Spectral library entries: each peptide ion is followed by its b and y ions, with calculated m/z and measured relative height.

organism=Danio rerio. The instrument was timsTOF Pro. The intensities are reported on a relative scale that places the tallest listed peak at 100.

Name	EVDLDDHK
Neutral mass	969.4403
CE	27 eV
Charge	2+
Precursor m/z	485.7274
     Mass         I Annotation
-----------------------------
  229.118        25        b2
  284.172        35        y2
  344.145         6        b3
  399.199        74        y3
  514.226       100        y4
  572.256        13        b5
  627.310        72        y5
  742.337        99        y6
  824.342         5        b7
  841.405        30        y7

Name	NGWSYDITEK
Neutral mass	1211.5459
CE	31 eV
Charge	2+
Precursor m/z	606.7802
     Mass         I Annotation
-----------------------------
  276.155        26        y2
  358.151        53        b3
  377.203        55        y3
  490.287        27        y4
  605.314        23        y5
  768.377        96        y6
  836.357        12        b7
  855.409       100        y7
  937.405        29        b8
 1041.489         9        y8
 1098.510        14        y9

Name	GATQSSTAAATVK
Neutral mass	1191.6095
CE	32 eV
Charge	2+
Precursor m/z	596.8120
     Mass         I Annotation
-----------------------------
  230.114        37        b3
  246.181        25        y2
  347.229        52        y3
  358.172        34        b4
  418.266        51        y4
  489.303       100        y5
  560.340        52        y6
  661.388        54        y7
  748.420        59        y8
  835.452        49        y9
  963.511        41       y10

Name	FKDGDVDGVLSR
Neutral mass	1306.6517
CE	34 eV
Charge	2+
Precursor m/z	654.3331
     Mass         I Annotation
-----------------------------
  262.151        18        y2
  276.171        40        b2
  375.235        50        y3
  391.198        65        b3
  448.219        48        b4
  474.303        83        y4
  531.325        18        y5
  563.246        47        b5
  646.352        37        y6
  662.314        65        b6
  745.420        62        y7
  777.341        37        b7
  860.447        32        y8
  917.469        55        y9
 1032.496       100       y10

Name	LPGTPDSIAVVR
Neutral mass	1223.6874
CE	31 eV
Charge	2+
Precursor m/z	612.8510
     Mass         I Annotation
-----------------------------
  211.144        21        b2
  268.166        27        b3
  369.213        59        b4
  373.256        19        y3
  444.293        48        y4
  557.377        64        y5
  644.409        47        y6
  759.436        16        y7
  856.489       100        y8
  951.515        16       b10
  957.536        21        y9
 1014.558        31       y10
 1111.611         7       y11

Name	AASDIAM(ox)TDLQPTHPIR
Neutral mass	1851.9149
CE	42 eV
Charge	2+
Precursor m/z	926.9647
     Mass         I Annotation
-----------------------------
  345.140        62        b4
  385.256        83        y3
  458.225        28        b5
  522.315        92        y4
  529.262        26        b6
  676.297       100        b7
  720.415        64        y6
  777.345        64        b8
 1076.585        40        y9

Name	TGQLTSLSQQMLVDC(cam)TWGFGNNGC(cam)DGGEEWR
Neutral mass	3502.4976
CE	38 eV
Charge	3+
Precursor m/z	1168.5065
     Mass         I Annotation
-----------------------------
  361.198        33        y2
  490.241        70        y3
  501.267        78        b5
  588.299       100        b6
  619.283        66        y4
  676.305        24        y5
  701.383        65        b7
  749.294        96     y13^2
  777.805        25     y14^2
  788.415        11        b8
  848.353        34        y7
  870.845        48     y15^2
  916.473        27        b9
  921.368        62     y16^2
 1001.384        15     y17^2
 1044.532        58       b10
 1058.897        68     y18^2
 1065.405        41        y9
 1164.974        67     y20^2
 1179.448        62       y10
 1288.657        56       b12
 1293.491        11       y11
 1294.523        30     y22^2
 1350.513        27       y12
 1387.725        24       b13
 1402.068        53     y24^2
 1502.752        29       b14
 1552.650        28     y27^2

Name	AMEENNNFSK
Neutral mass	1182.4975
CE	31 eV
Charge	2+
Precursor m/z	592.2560
     Mass         I Annotation
-----------------------------
  234.145        28        y2
  332.127        40        b3
  381.213        65        y3
  461.170        23        b4
  495.256        57        y4
  575.213        11        b5
  609.299        40        y5
  689.256        10        b6
  723.342        76        y6
  803.299        23        b7
  852.385       100        y7
  950.367         7        b8
  981.427        89        y8
 1112.468        29        y9

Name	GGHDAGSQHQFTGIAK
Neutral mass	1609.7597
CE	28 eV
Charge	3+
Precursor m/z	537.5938
     Mass         I Annotation
-----------------------------
  218.150        60        y2
  252.109         8        b3
  331.234        17        y3
  355.646        38      b8^2
  367.136        40        b4
  388.255        17        y4
  424.176        39      b9^2
  438.173        73        b5
  451.248       100      y8^2
  488.205        86     b10^2
  489.303        36        y5
  495.195        19        b6
  515.277        40      y9^2
  558.793        26     y10^2
  561.739        50     b11^2
  582.227        59        b7
  587.304        23     y11^2
  612.263        66     b12^2
  622.823        52     y12^2
  636.372        66        y6
  640.774        70     b13^2
  680.336        55     y13^2
  697.316         7     b14^2
  710.285        45        b8
  732.834        29     b15^2
  748.866        15     y14^2
  764.430        97        y7
  847.344        55        b9
  901.489        23        y8
  975.403        34       b10
 1029.548         6        y9
 1122.471        16       b11
 1280.540        15       b13

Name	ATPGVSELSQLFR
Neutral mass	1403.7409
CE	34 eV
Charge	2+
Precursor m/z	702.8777
     Mass         I Annotation
-----------------------------
  322.187        15        y2
  327.166        71        b4
  426.235       100        b5
  435.271        89        y3
  513.267        93        b6
  563.330        53        y4
  642.309        40        b7
  650.362        40        y5
  755.393        25        b8
  763.446        64        y6
  842.425        47        b9
  892.489        18        y7
  979.521        56        y8
 1078.589        12        y9
 1135.611        15       y10
 1232.663        69       y11

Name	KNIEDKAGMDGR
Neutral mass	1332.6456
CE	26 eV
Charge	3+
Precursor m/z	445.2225
     Mass         I Annotation
-----------------------------
  232.140        20        y2
  347.167        23        y3
  367.684        29      y7^2
  400.219         4      b7^2
  425.198        26      y8^2
  478.208        10        y4
  485.272         8        b4
  489.719        43      y9^2
  494.250        30      b9^2
  535.229        37        y5
  546.261        22     y10^2
  551.763        21     b10^2
  600.299        11        b5
  606.266        90        y6
  734.361       100        y7
  849.388        16        y8
  978.431         4        y9
  987.493         4        b9

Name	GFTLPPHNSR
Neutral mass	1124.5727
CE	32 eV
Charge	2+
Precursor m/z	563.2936
     Mass         I Annotation
-----------------------------
  205.097         6        b2
  262.151         7        y2
  306.145        25        b3
  376.194         8        y3
  419.229         1        b4
  513.253        17        y4
  610.306        31        y5
  707.358       100        y6
  820.442        13        y7
  921.490         4        y8

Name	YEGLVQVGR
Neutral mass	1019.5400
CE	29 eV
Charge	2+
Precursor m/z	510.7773
     Mass         I Annotation
-----------------------------
  232.140         2        y2
  293.113        10        b2
  331.209         7        y3
  350.135        18        b3
  459.267        18        y4
  463.219         5        b4
  558.336        24        y5
  562.287         2        b5
  671.420         7        y6
  690.346         1        b6
  728.441       100        y7
  789.414         1        b7
  857.484        22        y8